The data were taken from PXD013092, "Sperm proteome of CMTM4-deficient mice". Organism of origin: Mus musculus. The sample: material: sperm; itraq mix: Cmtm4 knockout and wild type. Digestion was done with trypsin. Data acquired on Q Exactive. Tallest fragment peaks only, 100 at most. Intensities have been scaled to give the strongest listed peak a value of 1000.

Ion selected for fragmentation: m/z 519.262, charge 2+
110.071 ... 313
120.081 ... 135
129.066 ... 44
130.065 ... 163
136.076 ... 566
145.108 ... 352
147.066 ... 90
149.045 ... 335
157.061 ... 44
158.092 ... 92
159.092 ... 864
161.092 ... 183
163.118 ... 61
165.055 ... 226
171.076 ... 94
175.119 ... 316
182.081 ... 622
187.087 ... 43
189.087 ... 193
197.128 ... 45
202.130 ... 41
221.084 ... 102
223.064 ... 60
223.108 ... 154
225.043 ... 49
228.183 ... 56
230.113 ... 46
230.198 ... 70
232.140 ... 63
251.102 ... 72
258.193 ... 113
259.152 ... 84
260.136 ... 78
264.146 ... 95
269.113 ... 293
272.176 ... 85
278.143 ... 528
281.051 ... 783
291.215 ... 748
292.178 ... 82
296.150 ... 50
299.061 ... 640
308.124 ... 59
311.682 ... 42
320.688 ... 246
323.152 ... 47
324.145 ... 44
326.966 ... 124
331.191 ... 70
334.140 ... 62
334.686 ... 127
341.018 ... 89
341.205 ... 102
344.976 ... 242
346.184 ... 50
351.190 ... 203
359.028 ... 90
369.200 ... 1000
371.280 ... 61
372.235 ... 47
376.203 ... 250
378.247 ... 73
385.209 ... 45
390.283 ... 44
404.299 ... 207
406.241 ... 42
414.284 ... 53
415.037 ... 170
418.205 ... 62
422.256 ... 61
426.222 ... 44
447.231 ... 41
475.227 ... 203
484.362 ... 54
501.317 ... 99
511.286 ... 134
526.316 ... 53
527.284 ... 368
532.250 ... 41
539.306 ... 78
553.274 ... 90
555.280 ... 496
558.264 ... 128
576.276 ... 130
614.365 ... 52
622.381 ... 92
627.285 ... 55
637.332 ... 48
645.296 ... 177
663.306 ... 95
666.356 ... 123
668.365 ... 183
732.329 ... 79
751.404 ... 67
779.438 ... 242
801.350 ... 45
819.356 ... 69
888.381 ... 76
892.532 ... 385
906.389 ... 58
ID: [iTRAQ4plex]-SHWLTSY
P(correct): 0.98
Modified residues: an iTRAQ 4-plex tag on the N-terminus
Chemical formula: C46[13C]3H68N11[15N]O13
Calculated monoisotopic mass: 1036.5100 Da
Matched intensity: 36%
Cleavages seen: 6 of 6
From protein: Sperm-associated microtubule inner protein 4 (Spmip4, Q9D5Y0)
Position in protein: 275-281
Termini: one end was not made by the enzyme
Stretches of unproven order: none
Peaks accounted for:
ion	m/z
imm H	110.071
imm Y	136.076
whole tag	145.108
imm W	159.092
y1	182.081
b1	232.140
y2-H2O	251.102
y2	269.113
b4(2+)	334.686
a2	341.205
b2-H2O	351.190
b2	369.200
b5-H2O(2+)	376.203
b5(2+)	385.209
a3	527.284
b3	555.280
b4	668.365
b5-H2O	751.404